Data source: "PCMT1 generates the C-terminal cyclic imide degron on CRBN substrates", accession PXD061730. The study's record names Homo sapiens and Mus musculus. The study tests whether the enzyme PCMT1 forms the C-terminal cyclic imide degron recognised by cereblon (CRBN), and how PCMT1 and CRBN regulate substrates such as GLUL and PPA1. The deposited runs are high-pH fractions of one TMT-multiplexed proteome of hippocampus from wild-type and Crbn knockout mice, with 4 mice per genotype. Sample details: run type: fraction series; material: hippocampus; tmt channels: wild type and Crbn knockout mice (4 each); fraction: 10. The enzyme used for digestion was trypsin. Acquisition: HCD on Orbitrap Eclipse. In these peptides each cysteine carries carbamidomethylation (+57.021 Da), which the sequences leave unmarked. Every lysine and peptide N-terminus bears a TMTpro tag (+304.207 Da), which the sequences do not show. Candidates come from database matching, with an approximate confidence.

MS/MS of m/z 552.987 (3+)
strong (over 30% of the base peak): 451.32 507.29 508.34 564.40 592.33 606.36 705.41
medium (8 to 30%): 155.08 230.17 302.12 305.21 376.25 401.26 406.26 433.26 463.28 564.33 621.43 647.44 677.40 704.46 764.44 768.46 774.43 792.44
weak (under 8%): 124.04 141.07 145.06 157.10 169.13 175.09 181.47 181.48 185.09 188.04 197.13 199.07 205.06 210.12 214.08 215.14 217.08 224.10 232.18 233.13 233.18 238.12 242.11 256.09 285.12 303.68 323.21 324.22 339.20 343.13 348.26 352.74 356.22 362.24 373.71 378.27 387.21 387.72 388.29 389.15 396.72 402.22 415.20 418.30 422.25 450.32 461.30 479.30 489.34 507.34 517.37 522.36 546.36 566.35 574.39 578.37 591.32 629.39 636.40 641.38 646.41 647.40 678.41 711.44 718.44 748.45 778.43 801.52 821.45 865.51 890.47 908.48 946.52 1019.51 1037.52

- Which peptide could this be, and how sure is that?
  TGEISPGM[+15.9949]IK
ID confidence: 99%

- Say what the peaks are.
  PG internal = 155.08, SP-CO internal = 157.10, SP internal = 185.09, GM[+15.9949] internal = 205.06, SPG-H2O internal = 224.10, SPG internal = 242.11, PGM[+15.9949] internal = 302.12, cleaved tag = 305.21, y3-CH4SO++ = 324.22, y3++ = 356.22, a1 = 378.27, SPGM[+15.9949] internal = 389.15, y5-CH4SO++ = 401.26, b1 = 406.26, PGM[+15.9949]I internal = 415.20, y5++ = 433.26, y1 = 451.32, b2 = 463.28, a3 = 564.33, y2 = 564.40, b3 = 592.33, y3-CH4SO = 647.44, y4-CH4SO = 704.46, b4 = 705.41, y3 = 711.44, y4 = 768.46, b5-H2O = 774.43, b5 = 792.44, y5-CH4SO = 801.52, y5 = 865.51, b7 = 946.52

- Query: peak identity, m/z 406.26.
  m/z 406.26 is assigned as b1, that is, the first residue (T), charge 1+.

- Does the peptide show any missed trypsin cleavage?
  No site was missed.